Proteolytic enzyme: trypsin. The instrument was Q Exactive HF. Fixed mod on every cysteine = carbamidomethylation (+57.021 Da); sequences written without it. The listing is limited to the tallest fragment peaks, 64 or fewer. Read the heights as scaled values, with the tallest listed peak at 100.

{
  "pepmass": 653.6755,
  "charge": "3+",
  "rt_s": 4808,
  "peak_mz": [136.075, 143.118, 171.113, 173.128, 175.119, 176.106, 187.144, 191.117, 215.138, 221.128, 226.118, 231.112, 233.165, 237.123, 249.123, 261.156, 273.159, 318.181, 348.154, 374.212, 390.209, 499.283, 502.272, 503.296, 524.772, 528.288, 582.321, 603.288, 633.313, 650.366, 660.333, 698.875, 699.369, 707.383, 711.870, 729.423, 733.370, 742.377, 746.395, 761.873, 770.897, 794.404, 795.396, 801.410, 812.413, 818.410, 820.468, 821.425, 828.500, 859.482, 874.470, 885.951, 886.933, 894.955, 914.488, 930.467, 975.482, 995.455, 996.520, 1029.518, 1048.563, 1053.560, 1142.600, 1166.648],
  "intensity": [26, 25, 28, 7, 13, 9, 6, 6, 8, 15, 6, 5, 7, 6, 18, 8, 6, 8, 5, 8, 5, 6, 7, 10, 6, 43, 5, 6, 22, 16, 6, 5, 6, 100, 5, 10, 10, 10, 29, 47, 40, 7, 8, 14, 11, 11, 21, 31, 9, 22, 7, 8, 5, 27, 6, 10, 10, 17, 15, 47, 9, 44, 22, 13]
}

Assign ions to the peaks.
| m/z | ion |
|---|---|
| 143.118 | a2 |
| 171.113 | b2 |
| 175.119 | y1 |
| 318.181 | b3 |
| 374.212 | y4 |
| 502.272 | y5 |
| 633.313 | y6 |
| 698.875 | y13^2+ |
| 746.395 | y7 |
| 770.897 | y15^2+ |
| 812.413 | y16-18^2+ |
| 821.425 | y16^2+ |
| 859.482 | y8 |
| 885.951 | y17-18^2+ |
| 894.955 | y17^2+ |
| 930.467 | y18^2+ |
| 1053.560 | y10 |
| 1166.648 | y11 |

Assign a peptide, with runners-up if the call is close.
#1 VAFTGSTEIGHLIMQAAGR (99%)

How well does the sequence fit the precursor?
The computed m/z is 653.6754; the error is therefore +0.1 ppm.

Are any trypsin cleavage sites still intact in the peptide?
Missed sites: 0.